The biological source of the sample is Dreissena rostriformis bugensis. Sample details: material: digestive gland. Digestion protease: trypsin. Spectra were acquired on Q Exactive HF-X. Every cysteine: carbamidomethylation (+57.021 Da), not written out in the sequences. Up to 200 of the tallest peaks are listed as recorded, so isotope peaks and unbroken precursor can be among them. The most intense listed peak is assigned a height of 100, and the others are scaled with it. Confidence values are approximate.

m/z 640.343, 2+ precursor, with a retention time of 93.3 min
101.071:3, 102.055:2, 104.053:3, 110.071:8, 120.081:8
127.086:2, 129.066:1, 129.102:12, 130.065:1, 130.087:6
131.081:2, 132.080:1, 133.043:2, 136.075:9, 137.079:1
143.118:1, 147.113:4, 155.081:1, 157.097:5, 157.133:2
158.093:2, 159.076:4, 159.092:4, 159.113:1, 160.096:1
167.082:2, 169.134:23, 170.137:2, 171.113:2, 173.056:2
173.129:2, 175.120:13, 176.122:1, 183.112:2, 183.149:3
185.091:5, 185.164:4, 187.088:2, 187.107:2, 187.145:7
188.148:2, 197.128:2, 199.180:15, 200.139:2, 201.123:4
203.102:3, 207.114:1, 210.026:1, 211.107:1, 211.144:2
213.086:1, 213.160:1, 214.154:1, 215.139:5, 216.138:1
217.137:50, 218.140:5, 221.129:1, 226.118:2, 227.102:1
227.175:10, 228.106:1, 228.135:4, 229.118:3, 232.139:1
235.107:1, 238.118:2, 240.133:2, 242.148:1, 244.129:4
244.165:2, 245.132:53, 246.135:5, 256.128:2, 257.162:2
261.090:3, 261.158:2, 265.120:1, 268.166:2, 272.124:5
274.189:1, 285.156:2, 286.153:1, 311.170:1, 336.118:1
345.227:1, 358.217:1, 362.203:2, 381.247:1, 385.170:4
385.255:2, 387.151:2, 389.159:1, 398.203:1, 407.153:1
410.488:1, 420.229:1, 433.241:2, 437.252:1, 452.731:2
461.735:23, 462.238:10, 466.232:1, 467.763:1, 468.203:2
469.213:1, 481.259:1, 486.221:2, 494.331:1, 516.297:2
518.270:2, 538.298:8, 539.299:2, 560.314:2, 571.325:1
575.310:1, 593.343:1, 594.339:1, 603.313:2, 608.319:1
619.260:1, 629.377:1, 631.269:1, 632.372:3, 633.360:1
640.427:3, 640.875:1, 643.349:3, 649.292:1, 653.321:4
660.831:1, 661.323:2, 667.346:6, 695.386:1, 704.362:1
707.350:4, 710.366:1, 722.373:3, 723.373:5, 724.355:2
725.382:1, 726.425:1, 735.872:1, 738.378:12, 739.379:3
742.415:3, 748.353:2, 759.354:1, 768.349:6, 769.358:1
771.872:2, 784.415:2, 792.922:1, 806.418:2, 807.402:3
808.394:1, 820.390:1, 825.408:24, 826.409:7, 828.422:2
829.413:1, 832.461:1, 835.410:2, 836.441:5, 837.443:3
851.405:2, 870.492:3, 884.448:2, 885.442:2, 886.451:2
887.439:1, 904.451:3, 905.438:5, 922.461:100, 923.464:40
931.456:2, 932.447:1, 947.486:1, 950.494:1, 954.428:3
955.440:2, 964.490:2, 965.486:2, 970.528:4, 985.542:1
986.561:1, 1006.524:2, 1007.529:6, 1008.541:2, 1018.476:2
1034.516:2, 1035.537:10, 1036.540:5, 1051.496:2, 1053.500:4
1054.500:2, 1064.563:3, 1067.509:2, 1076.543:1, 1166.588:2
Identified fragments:
175.120 → y1
274.189 → y2
437.252 → y3
538.298 → y4
667.346 → y5
738.378 → y6
825.408 → y7
922.461 → y8
461.735 → y8^2+
1035.537 → y9
1166.588 → y10
245.132 → b2
358.217 → b3
158.093 → y1-NH3
257.162 → y2-NH3
807.402 → y7-H2O
904.451 → y8-H2O
905.438 → y8-NH3
452.731 → y8-H2O^2+
217.137 → a2
131.081 → internal SA-CO
157.097 → internal PS-CO
159.076 → internal SA
167.082 → internal PS-H2O
183.149 → internal IP-CO
185.091 → internal PS
211.144 → internal IP
238.118 → internal PSA-H2O
256.128 → internal PSA
265.120 → internal TY
385.170 → internal PSAE
486.221 → internal PSAET
102.055 → imm(E)
104.053 → imm(M)
136.075 → imm(Y)
137.079 → imm(Y) isotope
176.122 → y1 isotope
218.140 → a2 isotope
246.135 → b2 isotope
462.238 → y8^2+ isotope
539.299 → y4 isotope
739.379 → y6 isotope
826.409 → y7 isotope
923.464 → y8 isotope
1036.540 → y9 isotope
Peptide: LMIPSAETYVR, 99%
Calculated mass: 1278.6642 Da; Intensity explained: 54%; Cleavages seen: 10 of 10; Protein match: Uncharacterized protein (DPMN_001399, A0A9D4MLB5); Specificity: one end was not made by the enzyme; Order taken from the database: none